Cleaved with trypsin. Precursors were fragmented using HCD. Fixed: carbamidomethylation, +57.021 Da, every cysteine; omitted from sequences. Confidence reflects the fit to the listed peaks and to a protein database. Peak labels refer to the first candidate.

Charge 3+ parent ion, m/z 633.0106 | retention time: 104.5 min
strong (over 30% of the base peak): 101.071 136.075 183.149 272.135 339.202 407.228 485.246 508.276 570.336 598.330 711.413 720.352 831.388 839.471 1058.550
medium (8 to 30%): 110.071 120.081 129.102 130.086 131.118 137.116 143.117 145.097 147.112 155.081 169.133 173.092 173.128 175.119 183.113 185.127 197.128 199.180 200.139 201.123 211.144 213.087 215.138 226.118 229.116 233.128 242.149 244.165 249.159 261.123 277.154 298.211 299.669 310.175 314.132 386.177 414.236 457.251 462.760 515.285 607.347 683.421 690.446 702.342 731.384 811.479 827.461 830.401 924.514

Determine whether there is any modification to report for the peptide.
Yes. The peptide carries the following: deamidation on N2.

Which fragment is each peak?
  147.11 y1 +K
  310.18 y2 +Y
  407.23 y3 +P
  508.28 y4 +T
  720.35 y6 +PD
  1058.55 y9 +PLQ
  272.14 b2 +RN(deam)
  386.18 b3 +N
  485.25 b4 +V
  598.33 b5 +I
  299.67 b5^2
  711.41 b6 +L
  839.47 b7 +Q
  129.10 y1-H2O
  130.09 y1-NH3
  702.34 y6-H2O
  830.40 y7-H2O
  831.39 y7-NH3
  457.25 a4
  570.34 a5
  683.42 a6
  811.48 a7
  183.15 int PL-CO
  211.14 int PL
  213.09 int PD
  226.12 int QP
  233.13 int PY-CO
  242.15 int LQ
  261.12 int PY
  314.13 int PDT
  339.20 int LQP
  101.07 imm. Q
  136.08 imm. Y

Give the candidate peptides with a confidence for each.
RN(deam)NVILQPLQPDTPYK, probability 0.85; alternatively RNN(deam)VILQPLQPDTPYK, probability 0.10
The doubt is over which residue is modified.

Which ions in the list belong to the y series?
y1, y2, y3, y4, y6 and y9.

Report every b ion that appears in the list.
b2, b3, b4, b5, b6 and b7.

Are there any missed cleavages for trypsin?
1; cleavage was missed after R1.